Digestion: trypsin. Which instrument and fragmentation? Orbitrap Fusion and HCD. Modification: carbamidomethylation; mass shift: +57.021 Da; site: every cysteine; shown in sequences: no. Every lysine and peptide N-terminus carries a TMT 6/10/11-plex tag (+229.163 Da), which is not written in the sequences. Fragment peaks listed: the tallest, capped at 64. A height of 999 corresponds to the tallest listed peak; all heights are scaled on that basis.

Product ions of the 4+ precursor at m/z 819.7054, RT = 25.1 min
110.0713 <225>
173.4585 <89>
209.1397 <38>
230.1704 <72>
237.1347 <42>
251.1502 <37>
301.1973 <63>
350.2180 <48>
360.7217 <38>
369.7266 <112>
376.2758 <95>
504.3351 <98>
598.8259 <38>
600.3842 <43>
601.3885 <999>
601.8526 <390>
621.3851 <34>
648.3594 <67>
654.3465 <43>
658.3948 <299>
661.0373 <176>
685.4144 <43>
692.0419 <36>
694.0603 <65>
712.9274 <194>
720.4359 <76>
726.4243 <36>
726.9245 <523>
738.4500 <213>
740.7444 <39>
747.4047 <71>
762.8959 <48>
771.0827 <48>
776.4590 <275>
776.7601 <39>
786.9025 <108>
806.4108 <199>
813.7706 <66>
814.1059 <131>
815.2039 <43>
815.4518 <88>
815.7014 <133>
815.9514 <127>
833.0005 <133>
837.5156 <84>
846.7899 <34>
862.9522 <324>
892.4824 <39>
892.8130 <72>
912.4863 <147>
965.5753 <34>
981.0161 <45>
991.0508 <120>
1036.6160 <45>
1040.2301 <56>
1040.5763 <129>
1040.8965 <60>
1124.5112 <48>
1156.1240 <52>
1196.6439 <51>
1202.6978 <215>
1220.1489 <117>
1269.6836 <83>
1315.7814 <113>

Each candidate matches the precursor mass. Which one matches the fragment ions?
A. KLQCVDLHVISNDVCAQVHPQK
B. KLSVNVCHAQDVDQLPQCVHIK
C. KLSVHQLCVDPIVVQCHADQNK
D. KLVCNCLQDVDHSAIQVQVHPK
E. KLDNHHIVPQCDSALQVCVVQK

It is A, KLQCVDLHVISNDVCAQVHPQK. The b and y ions that match come to 37 for A, 1 for B, 2 for C, 4 for D and 5 for E.

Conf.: 99%
Assigned peaks: 376.2758 -> y1 | 504.3351 -> y2 | 601.3885 -> y3 | 301.1973 -> y3^2 | 738.4500 -> y4 | 369.7266 -> y4^2 | 837.5156 -> y5 | 965.5753 -> y6 | 1036.6160 -> y7 | 1196.6439 -> y8 | 598.8259 -> y8^2 | 648.3594 -> y9^2 | 762.8959 -> y11^2 | 806.4108 -> y12^2 | 862.9522 -> y13^2 | 912.4863 -> y14^2 | 981.0161 -> y15^2 | 654.3465 -> y15^3 | 692.0419 -> y16^3 | 1202.6978 -> b6 | 601.8526 -> b6^2 | 1315.7814 -> b7 | 658.3948 -> b7^2 | 726.9245 -> b8^2 | 776.4590 -> b9^2 | 833.0005 -> b10^2 | 991.0508 -> b13^2 | 661.0373 -> b13^3 | 694.0603 -> b14^3 | 747.4047 -> b15^3 | 1156.1240 -> b16^2 | 771.0827 -> b16^3 | 1220.1489 -> b17^2 | 813.7706 -> b17^3 | 1269.6836 -> b18^2 | 846.7899 -> b18^3 | 892.4824 -> b19^3 | 720.4359 -> y4-18 | 815.2039 -> precursor-18^4 | 815.4518 -> precursor-17^4 | 209.1397 -> HV-28 internal | 237.1347 -> HV internal | 251.1502 -> LH internal | 350.2180 -> LHV internal | 110.0713 -> immonium H | 230.1704 -> intact tag | 814.1059 -> b17^3 13C | 815.7014 -> precursor-17^4 13C | 815.9514 -> precursor-17^4 13C2 | 892.8130 -> b19^3 13C